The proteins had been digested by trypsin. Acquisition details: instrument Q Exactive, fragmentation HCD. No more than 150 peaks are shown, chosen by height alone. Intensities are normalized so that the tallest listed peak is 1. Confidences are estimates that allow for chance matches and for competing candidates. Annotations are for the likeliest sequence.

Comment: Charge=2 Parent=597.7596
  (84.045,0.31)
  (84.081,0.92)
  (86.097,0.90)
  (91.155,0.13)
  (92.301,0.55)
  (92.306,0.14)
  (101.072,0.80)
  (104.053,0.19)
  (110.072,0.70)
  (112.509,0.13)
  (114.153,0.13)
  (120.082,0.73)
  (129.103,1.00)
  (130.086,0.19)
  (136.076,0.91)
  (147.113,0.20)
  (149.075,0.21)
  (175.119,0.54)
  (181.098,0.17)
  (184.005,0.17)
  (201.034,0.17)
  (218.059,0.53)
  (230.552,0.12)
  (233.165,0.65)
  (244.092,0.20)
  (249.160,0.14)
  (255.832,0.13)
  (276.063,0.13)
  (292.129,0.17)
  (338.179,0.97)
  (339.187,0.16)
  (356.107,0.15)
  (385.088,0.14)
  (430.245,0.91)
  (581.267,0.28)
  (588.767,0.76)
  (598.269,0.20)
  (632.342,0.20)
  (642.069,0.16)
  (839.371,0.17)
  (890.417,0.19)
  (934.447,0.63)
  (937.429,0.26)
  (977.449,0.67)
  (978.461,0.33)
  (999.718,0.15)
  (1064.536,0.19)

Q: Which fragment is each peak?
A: 147.113 y1, 430.245 y3, 632.342 y5, 890.417 y7, 977.449 y8, 218.059 b2, 129.103 y1-H2O, 130.086 y1-NH3, 84.045 imm(E-H2O), 84.081 imm(K-NH3), 978.461 y8 iso1

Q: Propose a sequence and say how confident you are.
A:
#1 GC[+57.0215]SEETTPWK 99%

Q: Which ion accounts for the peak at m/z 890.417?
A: m/z 890.417 is identified as y7, representing the last 7 residues (EETTPWK), charge 1+.